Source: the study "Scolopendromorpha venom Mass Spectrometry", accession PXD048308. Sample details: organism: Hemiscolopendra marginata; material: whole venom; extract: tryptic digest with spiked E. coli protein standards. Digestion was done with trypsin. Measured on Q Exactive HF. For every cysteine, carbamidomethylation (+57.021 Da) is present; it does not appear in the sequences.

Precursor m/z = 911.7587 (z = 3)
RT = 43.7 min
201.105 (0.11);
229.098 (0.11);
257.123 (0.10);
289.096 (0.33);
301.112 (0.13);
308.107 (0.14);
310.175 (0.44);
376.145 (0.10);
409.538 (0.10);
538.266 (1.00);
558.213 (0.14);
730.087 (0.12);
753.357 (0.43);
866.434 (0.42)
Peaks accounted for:
- 201.105: int. PM-CO
- 229.098: int. PM
- 257.123: int. GQA
- 289.096: int. CQ
- 301.112: int. DGQ
- 308.107: int. FC
- 310.175: y2
- 538.266: y4
- 558.213: b6
- 753.357: y6
- 866.434: y7
Assignment: ADDGQALVFCQYGTGGNILSQPMYK 60%; else anything else 40%